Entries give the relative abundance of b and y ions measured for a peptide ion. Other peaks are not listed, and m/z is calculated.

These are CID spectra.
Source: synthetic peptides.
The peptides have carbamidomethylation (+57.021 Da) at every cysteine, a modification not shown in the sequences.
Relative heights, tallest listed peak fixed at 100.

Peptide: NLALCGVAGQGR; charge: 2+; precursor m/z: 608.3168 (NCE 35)
Mz: 175.119, intensity: 2, ann: y1
Mz: 228.134, intensity: 29, ann: b2
Mz: 232.140, intensity: 13, ann: y2
Mz: 294.167, intensity: 2, ann: y6(2+)
Mz: 299.171, intensity: 45, ann: b3
Mz: 360.199, intensity: 9, ann: y3
Mz: 402.693, intensity: 5, ann: y8(2+)
Mz: 412.255, intensity: 27, ann: b4
Mz: 417.220, intensity: 62, ann: y4
Mz: 459.235, intensity: 9, ann: y9(2+)
Mz: 488.258, intensity: 57, ann: y5
Mz: 494.753, intensity: 24, ann: y10(2+)
Mz: 551.295, intensity: 11, ann: y11(2+)
Mz: 572.286, intensity: 32, ann: b5
Mz: 587.326, intensity: 17, ann: y6
Mz: 629.308, intensity: 3, ann: b6
Mz: 644.347, intensity: 62, ann: y7
Mz: 728.376, intensity: 27, ann: b7
Mz: 799.413, intensity: 32, ann: b8
Mz: 804.378, intensity: 100, ann: y8
Mz: 856.435, intensity: 7, ann: b9
Mz: 917.462, intensity: 64, ann: y9
Mz: 984.493, intensity: 20, ann: b10
Mz: 988.499, intensity: 45, ann: y10
Mz: 1041.515, intensity: 7, ann: b11
Mz: 1101.583, intensity: 1, ann: y11

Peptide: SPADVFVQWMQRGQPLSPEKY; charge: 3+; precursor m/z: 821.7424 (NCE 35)
Mz: 256.129, intensity: 2, ann: b3
Mz: 310.176, intensity: 2, ann: y2
Mz: 312.155, intensity: 1, ann: y5(2+)
Mz: 371.156, intensity: 7, ann: b4
Mz: 417.224, intensity: 1, ann: y7(2+)
Mz: 439.219, intensity: 1, ann: y3
Mz: 470.225, intensity: 9, ann: b5
Mz: 481.253, intensity: 1, ann: y8(2+)
Mz: 536.271, intensity: 11, ann: y4
Mz: 587.814, intensity: 3, ann: y10(2+)
Mz: 617.293, intensity: 4, ann: b6
Mz: 623.304, intensity: 7, ann: y5
Mz: 716.361, intensity: 4, ann: b7
Mz: 717.364, intensity: 5, ann: y12(2+)
Mz: 723.353, intensity: 4, ann: b12(2+)
Mz: 736.388, intensity: 1, ann: y6
Mz: 751.864, intensity: 2, ann: b13(2+)
Mz: 810.404, intensity: 2, ann: y13(2+)
Mz: 833.440, intensity: 20, ann: y7
Mz: 844.420, intensity: 2, ann: b8
Mz: 864.420, intensity: 1, ann: b15(2+)
Mz: 874.433, intensity: 25, ann: y14(2+)
Mz: 920.962, intensity: 7, ann: b16(2+)
Mz: 923.967, intensity: 36, ann: y15(2+)
Mz: 961.499, intensity: 1, ann: y8
Mz: 964.478, intensity: 12, ann: b17(2+)
Mz: 997.501, intensity: 100, ann: y16(2+)
Mz: 1018.520, intensity: 3, ann: y9
Mz: 1030.499, intensity: 2, ann: b9
Mz: 1047.036, intensity: 35, ann: y17(2+)
Mz: 1077.526, intensity: 3, ann: b19(2+)
Mz: 1104.549, intensity: 46, ann: y18(2+)
Mz: 1140.068, intensity: 49, ann: y19(2+)
Mz: 1161.540, intensity: 5, ann: b10
Mz: 1174.621, intensity: 1, ann: y10
Mz: 1188.594, intensity: 1, ann: y20(2+)
Mz: 1289.598, intensity: 1, ann: b11
Mz: 1302.680, intensity: 1, ann: y11
Mz: 1433.721, intensity: 1, ann: y12
Mz: 1445.699, intensity: 1, ann: b12
Mz: 1502.721, intensity: 1, ann: b13
Mz: 1619.800, intensity: 1, ann: y13
Mz: 1630.779, intensity: 3, ann: b14
Mz: 1727.832, intensity: 1, ann: b15
Mz: 1747.858, intensity: 1, ann: y14
Mz: 1840.916, intensity: 1, ann: b16
Mz: 1927.948, intensity: 1, ann: b17

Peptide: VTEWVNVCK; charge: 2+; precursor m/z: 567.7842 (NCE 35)
Mz: 201.123, intensity: 17, ann: b2
Mz: 307.143, intensity: 44, ann: y2
Mz: 310.165, intensity: 11, ann: y5(2+)
Mz: 330.166, intensity: 9, ann: b3
Mz: 403.205, intensity: 7, ann: y6(2+)
Mz: 406.212, intensity: 24, ann: y3
Mz: 467.726, intensity: 27, ann: y7(2+)
Mz: 516.245, intensity: 29, ann: b4
Mz: 518.250, intensity: 31, ann: y8(2+)
Mz: 520.255, intensity: 71, ann: y4
Mz: 615.314, intensity: 26, ann: b5
Mz: 619.323, intensity: 59, ann: y5
Mz: 729.357, intensity: 20, ann: b6
Mz: 805.403, intensity: 82, ann: y6
Mz: 828.425, intensity: 27, ann: b7
Mz: 934.445, intensity: 100, ann: y7
Mz: 988.456, intensity: 19, ann: b8
Mz: 1035.493, intensity: 11, ann: y8

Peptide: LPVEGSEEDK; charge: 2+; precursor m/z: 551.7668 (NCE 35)
Mz: 211.144, intensity: 6, ann: b2
Mz: 262.140, intensity: 8, ann: y2
Mz: 304.132, intensity: 1, ann: y5(2+)
Mz: 310.213, intensity: 4, ann: b3
Mz: 391.182, intensity: 2, ann: y3
Mz: 397.164, intensity: 1, ann: y7(2+)
Mz: 439.255, intensity: 7, ann: b4
Mz: 446.698, intensity: 5, ann: y8(2+)
Mz: 495.225, intensity: 100, ann: y9(2+)
Mz: 496.277, intensity: 30, ann: b5
Mz: 520.225, intensity: 1, ann: y4
Mz: 583.309, intensity: 1, ann: b6
Mz: 607.257, intensity: 3, ann: y5
Mz: 664.278, intensity: 30, ann: y6
Mz: 712.351, intensity: 2, ann: b7
Mz: 793.321, intensity: 36, ann: y7
Mz: 841.394, intensity: 10, ann: b8
Mz: 892.389, intensity: 33, ann: y8
Mz: 956.421, intensity: 5, ann: b9
Mz: 989.442, intensity: 11, ann: y9

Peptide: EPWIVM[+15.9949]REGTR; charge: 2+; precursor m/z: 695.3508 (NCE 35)
Mz: 227.103, intensity: 1, ann: b2
Mz: 276.167, intensity: 1, ann: y2
Mz: 309.670, intensity: 1, ann: y5(2+)
Mz: 333.188, intensity: 6, ann: y3
Mz: 383.187, intensity: 1, ann: y6(2+)
Mz: 413.182, intensity: 1, ann: b3
Mz: 462.231, intensity: 2, ann: y4
Mz: 464.739, intensity: 1, ann: b7(2+)
Mz: 489.263, intensity: 1, ann: y8(2+)
Mz: 526.266, intensity: 4, ann: b4
Mz: 582.303, intensity: 4, ann: y9(2+)
Mz: 608.295, intensity: 2, ann: b10(2+)
Mz: 618.332, intensity: 1, ann: y5
Mz: 625.334, intensity: 1, ann: b5
Mz: 630.830, intensity: 100, ann: y10(2+)
Mz: 765.367, intensity: 1, ann: y6
Mz: 772.370, intensity: 1, ann: b6
Mz: 864.436, intensity: 2, ann: y7
Mz: 928.471, intensity: 1, ann: b7
Mz: 977.520, intensity: 1, ann: y8
Mz: 1057.514, intensity: 7, ann: b8
Mz: 1114.535, intensity: 1, ann: b9
Mz: 1163.599, intensity: 1, ann: y9
Mz: 1215.583, intensity: 3, ann: b10
Mz: 1260.652, intensity: 1, ann: y10

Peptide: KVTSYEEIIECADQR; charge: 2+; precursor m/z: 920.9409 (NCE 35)
Mz: 303.178, intensity: 50, ann: y2
Mz: 329.218, intensity: 3, ann: b3
Mz: 416.250, intensity: 2, ann: b4
Mz: 418.204, intensity: 5, ann: y3
Mz: 419.203, intensity: 1, ann: b7(2+)
Mz: 446.203, intensity: 1, ann: y7(2+)
Mz: 489.242, intensity: 6, ann: y4
Mz: 532.287, intensity: 1, ann: b9(2+)
Mz: 567.266, intensity: 1, ann: y9(2+)
Mz: 579.314, intensity: 8, ann: b5
Mz: 649.272, intensity: 52, ann: y5
Mz: 708.356, intensity: 16, ann: b6
Mz: 712.342, intensity: 1, ann: b12(2+)
Mz: 713.319, intensity: 1, ann: y11(2+)
Mz: 756.835, intensity: 2, ann: y12(2+)
Mz: 778.315, intensity: 94, ann: y6
Mz: 807.359, intensity: 4, ann: y13(2+)
Mz: 833.885, intensity: 2, ann: b14(2+)
Mz: 837.399, intensity: 22, ann: b7
Mz: 891.399, intensity: 100, ann: y7
Mz: 950.483, intensity: 44, ann: b8
Mz: 1004.483, intensity: 52, ann: y8
Mz: 1063.567, intensity: 52, ann: b9
Mz: 1133.526, intensity: 55, ann: y9
Mz: 1192.610, intensity: 35, ann: b10
Mz: 1262.568, intensity: 55, ann: y10
Mz: 1352.640, intensity: 9, ann: b11
Mz: 1423.677, intensity: 10, ann: b12
Mz: 1425.631, intensity: 21, ann: y11
Mz: 1512.663, intensity: 25, ann: y12
Mz: 1538.704, intensity: 80, ann: b13
Mz: 1613.711, intensity: 43, ann: y13
Mz: 1666.763, intensity: 5, ann: b14
Mz: 1712.780, intensity: 9, ann: y14

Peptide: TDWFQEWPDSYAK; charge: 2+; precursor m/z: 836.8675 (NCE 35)
Mz: 340.666, intensity: 1, ann: y6(2+)
Mz: 381.213, intensity: 3, ann: y3
Mz: 403.161, intensity: 10, ann: b3
Mz: 433.706, intensity: 1, ann: y7(2+)
Mz: 468.245, intensity: 5, ann: y4
Mz: 498.227, intensity: 1, ann: y8(2+)
Mz: 550.230, intensity: 8, ann: b4
Mz: 562.256, intensity: 1, ann: y9(2+)
Mz: 583.272, intensity: 3, ann: y5
Mz: 635.791, intensity: 1, ann: y10(2+)
Mz: 678.288, intensity: 11, ann: b5
Mz: 680.325, intensity: 100, ann: y6
Mz: 728.830, intensity: 31, ann: y11(2+)
Mz: 786.344, intensity: 1, ann: y12(2+)
Mz: 807.331, intensity: 32, ann: b6
Mz: 866.404, intensity: 65, ann: y7
Mz: 993.410, intensity: 52, ann: b7
Mz: 995.447, intensity: 40, ann: y8
Mz: 1090.463, intensity: 3, ann: b8
Mz: 1123.505, intensity: 32, ann: y9
Mz: 1205.490, intensity: 2, ann: b9
Mz: 1270.574, intensity: 21, ann: y10
Mz: 1292.522, intensity: 4, ann: b10
Mz: 1455.585, intensity: 5, ann: b11
Mz: 1456.653, intensity: 2, ann: y11
Mz: 1526.622, intensity: 6, ann: b12

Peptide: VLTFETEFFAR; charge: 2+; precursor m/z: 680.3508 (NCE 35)
Mz: 213.160, intensity: 11, ann: b2
Mz: 246.156, intensity: 10, ann: y2
Mz: 314.207, intensity: 16, ann: b3
Mz: 393.224, intensity: 24, ann: y3
Mz: 450.217, intensity: 1, ann: y7(2+)
Mz: 461.276, intensity: 5, ann: b4
Mz: 523.751, intensity: 3, ann: y8(2+)
Mz: 540.293, intensity: 43, ann: y4
Mz: 574.275, intensity: 60, ann: y9(2+)
Mz: 590.318, intensity: 21, ann: b5
Mz: 630.817, intensity: 11, ann: y10(2+)
Mz: 669.336, intensity: 17, ann: y5
Mz: 691.366, intensity: 2, ann: b6
Mz: 770.383, intensity: 67, ann: y6
Mz: 820.409, intensity: 15, ann: b7
Mz: 899.426, intensity: 60, ann: y7
Mz: 967.477, intensity: 11, ann: b8
Mz: 1046.494, intensity: 49, ann: y8
Mz: 1114.546, intensity: 10, ann: b9
Mz: 1147.542, intensity: 100, ann: y9
Mz: 1185.583, intensity: 8, ann: b10
Mz: 1260.626, intensity: 1, ann: y10

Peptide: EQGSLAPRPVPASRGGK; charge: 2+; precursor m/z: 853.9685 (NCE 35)
Mz: 258.108, intensity: 1, ann: b2
Mz: 261.156, intensity: 2, ann: y3
Mz: 315.130, intensity: 1, ann: b3
Mz: 386.227, intensity: 1, ann: y8(2+)
Mz: 402.162, intensity: 1, ann: b4
Mz: 417.257, intensity: 2, ann: y4
Mz: 420.222, intensity: 1, ann: b8(2+)
Mz: 434.754, intensity: 2, ann: y9(2+)
Mz: 504.289, intensity: 3, ann: y5
Mz: 515.246, intensity: 2, ann: b5
Mz: 561.331, intensity: 6, ann: y11(2+)
Mz: 566.809, intensity: 1, ann: b11(2+)
Mz: 575.326, intensity: 2, ann: y6
Mz: 586.283, intensity: 3, ann: b6
Mz: 596.849, intensity: 4, ann: y12(2+)
Mz: 602.328, intensity: 1, ann: b12(2+)
Mz: 653.391, intensity: 4, ann: y13(2+)
Mz: 672.379, intensity: 10, ann: y7
Mz: 683.336, intensity: 1, ann: b7
Mz: 723.894, intensity: 32, ann: b14(2+)
Mz: 725.418, intensity: 50, ann: y15(2+)
Mz: 752.405, intensity: 3, ann: b15(2+)
Mz: 771.447, intensity: 11, ann: y8
Mz: 780.916, intensity: 100, ann: b16(2+)
Mz: 839.437, intensity: 18, ann: b8
Mz: 868.500, intensity: 18, ann: y9
Mz: 936.490, intensity: 1, ann: b9
Mz: 1035.558, intensity: 9, ann: b10
Mz: 1121.654, intensity: 2, ann: y11
Mz: 1132.611, intensity: 2, ann: b11
Mz: 1192.691, intensity: 1, ann: y12
Mz: 1203.648, intensity: 4, ann: b12
Mz: 1290.680, intensity: 3, ann: b13
Mz: 1305.775, intensity: 1, ann: y13
Mz: 1446.781, intensity: 1, ann: b14
Mz: 1560.824, intensity: 1, ann: b16
Mz: 1577.887, intensity: 1, ann: y16

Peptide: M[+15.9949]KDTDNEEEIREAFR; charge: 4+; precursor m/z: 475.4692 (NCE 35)
Mz: 175.119, intensity: 1, ann: y1
Mz: 196.086, intensity: 1, ann: b3(2+)
Mz: 197.116, intensity: 1, ann: y3(2+)
Mz: 246.610, intensity: 1, ann: b4(2+)
Mz: 264.489, intensity: 1, ann: y6(3+)
Mz: 276.138, intensity: 2, ann: b2
Mz: 304.123, intensity: 18, ann: b5(2+)
Mz: 307.503, intensity: 1, ann: y7(3+)
Mz: 322.187, intensity: 4, ann: y2
Mz: 339.688, intensity: 13, ann: y5(2+)
Mz: 350.517, intensity: 1, ann: y8(3+)
Mz: 361.145, intensity: 16, ann: b6(2+)
Mz: 391.165, intensity: 3, ann: b3
Mz: 393.532, intensity: 11, ann: y9(3+)
Mz: 425.666, intensity: 32, ann: b7(2+)
Mz: 431.546, intensity: 36, ann: y10(3+)
Mz: 459.870, intensity: 63, ann: b11(3+)
Mz: 460.751, intensity: 56, ann: y7(2+)
Mz: 490.187, intensity: 8, ann: b8(2+)
Mz: 492.212, intensity: 3, ann: b4
Mz: 503.571, intensity: 1, ann: y12(3+)
Mz: 522.267, intensity: 3, ann: y4
Mz: 525.272, intensity: 100, ann: y8(2+)
Mz: 541.913, intensity: 2, ann: y13(3+)
Mz: 554.709, intensity: 9, ann: b9(2+)
Mz: 575.586, intensity: 1, ann: b14(3+)
Mz: 584.611, intensity: 6, ann: y14(3+)
Mz: 589.794, intensity: 72, ann: y9(2+)
Mz: 607.239, intensity: 19, ann: b5
Mz: 611.251, intensity: 1, ann: b10(2+)
Mz: 646.815, intensity: 47, ann: y10(2+)
Mz: 678.368, intensity: 1, ann: y5
Mz: 689.301, intensity: 1, ann: b11(2+)
Mz: 704.329, intensity: 5, ann: y11(2+)
Mz: 721.282, intensity: 5, ann: b6
Mz: 753.822, intensity: 1, ann: b12(2+)
Mz: 789.341, intensity: 1, ann: b13(2+)
Mz: 812.366, intensity: 1, ann: y13(2+)
Mz: 850.325, intensity: 2, ann: b7
Mz: 876.413, intensity: 1, ann: y14(2+)
Mz: 920.495, intensity: 1, ann: y7
Mz: 979.367, intensity: 1, ann: b8
Mz: 1049.537, intensity: 1, ann: y8
Mz: 1108.410, intensity: 1, ann: b9

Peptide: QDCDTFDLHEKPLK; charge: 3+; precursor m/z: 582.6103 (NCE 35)
Mz: 179.128, intensity: 3, ann: y3(2+)
Mz: 243.176, intensity: 2, ann: y4(2+)
Mz: 244.093, intensity: 7, ann: b2
Mz: 260.197, intensity: 1, ann: y2
Mz: 307.697, intensity: 1, ann: y5(2+)
Mz: 357.250, intensity: 9, ann: y3
Mz: 376.227, intensity: 13, ann: y6(2+)
Mz: 404.123, intensity: 2, ann: b3
Mz: 432.769, intensity: 79, ann: y7(2+)
Mz: 485.345, intensity: 12, ann: y4
Mz: 490.282, intensity: 54, ann: y8(2+)
Mz: 519.150, intensity: 5, ann: b4
Mz: 563.816, intensity: 100, ann: y9(2+)
Mz: 566.722, intensity: 5, ann: b9(2+)
Mz: 614.340, intensity: 84, ann: y10(2+)
Mz: 614.387, intensity: 84, ann: y5
Mz: 620.198, intensity: 1, ann: b5
Mz: 631.243, intensity: 4, ann: b10(2+)
Mz: 671.854, intensity: 68, ann: y11(2+)
Mz: 695.291, intensity: 3, ann: b11(2+)
Mz: 743.817, intensity: 9, ann: b12(2+)
Mz: 751.869, intensity: 35, ann: y12(2+)
Mz: 767.266, intensity: 1, ann: b6
Mz: 800.359, intensity: 48, ann: b13(2+)
Mz: 809.383, intensity: 23, ann: y13(2+)
Mz: 864.530, intensity: 46, ann: y7
Mz: 882.293, intensity: 8, ann: b7
Mz: 979.557, intensity: 2, ann: y8
Mz: 995.378, intensity: 1, ann: b8
Mz: 1126.625, intensity: 1, ann: y9
Mz: 1132.436, intensity: 1, ann: b9
Mz: 1227.673, intensity: 1, ann: y10
Mz: 1261.479, intensity: 1, ann: b10

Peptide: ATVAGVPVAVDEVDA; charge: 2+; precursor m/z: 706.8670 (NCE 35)
Mz: 205.082, intensity: 2, ann: y2
Mz: 272.160, intensity: 4, ann: b3
Mz: 304.150, intensity: 4, ann: y3
Mz: 343.198, intensity: 19, ann: b4
Mz: 400.219, intensity: 5, ann: b5
Mz: 433.193, intensity: 6, ann: y4
Mz: 499.287, intensity: 50, ann: b6
Mz: 548.220, intensity: 43, ann: y5
Mz: 596.340, intensity: 25, ann: b7
Mz: 695.409, intensity: 20, ann: b8
Mz: 718.325, intensity: 14, ann: y7
Mz: 766.446, intensity: 11, ann: b9
Mz: 817.394, intensity: 7, ann: y8
Mz: 865.514, intensity: 28, ann: b10
Mz: 914.447, intensity: 100, ann: y9
Mz: 980.541, intensity: 10, ann: b11
Mz: 1013.515, intensity: 4, ann: y10
Mz: 1070.536, intensity: 7, ann: y11
Mz: 1109.584, intensity: 7, ann: b12
Mz: 1141.573, intensity: 6, ann: y12
Mz: 1208.652, intensity: 19, ann: b13
Mz: 1240.642, intensity: 1, ann: y13
Mz: 1323.679, intensity: 2, ann: b14
Mz: 1341.690, intensity: 1, ann: y14